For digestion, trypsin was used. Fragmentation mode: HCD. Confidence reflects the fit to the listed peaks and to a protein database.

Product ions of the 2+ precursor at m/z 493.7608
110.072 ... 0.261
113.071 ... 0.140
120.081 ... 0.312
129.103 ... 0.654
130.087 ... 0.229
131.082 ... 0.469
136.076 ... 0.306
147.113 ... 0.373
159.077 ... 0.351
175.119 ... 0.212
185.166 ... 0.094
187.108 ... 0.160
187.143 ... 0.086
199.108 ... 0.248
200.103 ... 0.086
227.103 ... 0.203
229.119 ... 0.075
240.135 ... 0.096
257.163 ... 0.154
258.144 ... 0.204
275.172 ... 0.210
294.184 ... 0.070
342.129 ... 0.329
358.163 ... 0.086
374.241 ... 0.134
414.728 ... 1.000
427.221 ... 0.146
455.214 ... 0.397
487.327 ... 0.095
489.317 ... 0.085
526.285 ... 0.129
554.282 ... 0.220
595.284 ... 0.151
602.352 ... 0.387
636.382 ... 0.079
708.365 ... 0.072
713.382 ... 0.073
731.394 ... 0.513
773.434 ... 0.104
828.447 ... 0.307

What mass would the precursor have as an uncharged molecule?
Neutral mass = 2 × (m/z − 1.00728) = 985.507 Da.

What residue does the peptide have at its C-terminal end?
K (lysine).

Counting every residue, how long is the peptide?
Residue count: 9.

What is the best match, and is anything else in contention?
ASPEDLVQK (0.99)

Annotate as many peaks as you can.
ion	m/z
y1-H2O	129.103
y1-NH3	130.087
a2	131.082
y1	147.113
b2	159.077
int PE-CO	199.108
int PE	227.103
int DL	229.119
y2-H2O	257.163
y2-NH3	258.144
y2	275.172
int PED	342.129
int EDL	358.163
y3	374.241
y7^2	414.728
int PEDL	455.214
y4	487.327
int PEDLV	554.282
y5	602.352
y6-H2O	713.382
y6	731.394
y7	828.447

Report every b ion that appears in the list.
b2.

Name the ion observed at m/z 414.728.
The ion y7^2 accounts for m/z 414.728: the last 7 residues (PEDLVQK), charge 2+.

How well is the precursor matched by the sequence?
The mass error is -1.0 ppm, as the calculated m/z is 493.7613.

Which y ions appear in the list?
y1, y2, y3, y4, y5, y6 and y7.